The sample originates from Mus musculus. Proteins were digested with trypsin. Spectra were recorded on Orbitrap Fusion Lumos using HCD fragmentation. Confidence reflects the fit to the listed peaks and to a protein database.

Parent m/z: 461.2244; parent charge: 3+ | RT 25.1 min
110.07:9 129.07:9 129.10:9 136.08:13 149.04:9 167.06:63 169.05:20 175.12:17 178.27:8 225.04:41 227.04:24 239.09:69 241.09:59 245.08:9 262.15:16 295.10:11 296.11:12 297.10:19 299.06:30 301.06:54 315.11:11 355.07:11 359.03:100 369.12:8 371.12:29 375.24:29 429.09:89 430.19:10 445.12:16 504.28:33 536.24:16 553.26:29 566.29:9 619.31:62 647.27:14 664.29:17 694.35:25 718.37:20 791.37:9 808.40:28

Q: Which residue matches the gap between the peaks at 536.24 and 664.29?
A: The two peaks differ by 128.05; this matches glutamine (Q), residue mass 128.06.

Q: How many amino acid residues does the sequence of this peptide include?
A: Residue count: 11.

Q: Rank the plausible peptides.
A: KEDYQVDELSR 0.99

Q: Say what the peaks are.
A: 136.08 is Y immonium; 175.12 is y1; 262.15 is y2; 375.24 is y3; 504.28 is y4; 536.24 is b4; 619.31 is y5; 647.27 is b5-NH3; 664.29 is b5; 718.37 is y6

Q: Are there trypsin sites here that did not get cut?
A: The number of missed sites is 1: after K1.

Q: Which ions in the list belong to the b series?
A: b4 and b5.

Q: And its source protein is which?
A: Condensin-2 complex subunit D3 (Ncapd3, Q6ZQK0), residues 184 to 194.